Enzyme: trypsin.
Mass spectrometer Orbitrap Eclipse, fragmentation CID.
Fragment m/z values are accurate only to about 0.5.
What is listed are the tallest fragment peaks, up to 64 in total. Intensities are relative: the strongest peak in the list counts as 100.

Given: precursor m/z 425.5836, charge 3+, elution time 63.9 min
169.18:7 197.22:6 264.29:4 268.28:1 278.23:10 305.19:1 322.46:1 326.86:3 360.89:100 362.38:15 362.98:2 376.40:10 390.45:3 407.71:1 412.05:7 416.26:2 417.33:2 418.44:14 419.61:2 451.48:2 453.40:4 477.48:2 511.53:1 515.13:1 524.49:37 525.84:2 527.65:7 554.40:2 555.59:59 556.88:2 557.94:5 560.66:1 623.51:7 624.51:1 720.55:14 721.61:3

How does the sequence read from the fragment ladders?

The neutral mass is 1273.729 Da for the 3+ precursor at m/z 425.5836.

y series | from C-terminus | start H2O + H+ (19.018):
y 453.40: +434.38 = a stretch of undetermined residues
y 524.49: +71.09 = A
y 623.51: +99.02 = V
y 720.55: +97.04 = P
Beyond the last y ion, up to the whole peptide (MH+): 554.19 = a gap that may be H + L/I, or S + Y, after taking off the terminal +304.21 (this step gives no order)

b ions, from the N-terminus, starting at a proton (1.007):
b1 418.44: +417.43 = L/I with the terminal +304.21
b2 555.59: +137.15 = H

The steps fix [TMTpro]-LHPVA[434.38], where a mass stands for residues that they leave open. L stands for leucine or isoleucine, which have the same mass.

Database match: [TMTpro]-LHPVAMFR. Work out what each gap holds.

434.38 Da is MFR, whose residues add up to 434.210.
Calculated mass 1273.729 Da; observed 1273.729 Da.

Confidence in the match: firm, 99%
Annotation: 278.23 [b2²⁺] | 326.86 [b3²⁺] | 360.89 [y6²⁺] | 376.40 [b4²⁺] | 390.45 [a1] | 412.05 [b5²⁺] | 418.44 [b1] | 419.61 [b1 isotope] | 453.40 [y3] | 524.49 [y4] | 527.65 [a2] | 555.59 [b2] | 623.51 [y5] | 624.51 [y5 isotope] | 720.55 [y6] | 721.61 [y6 isotope]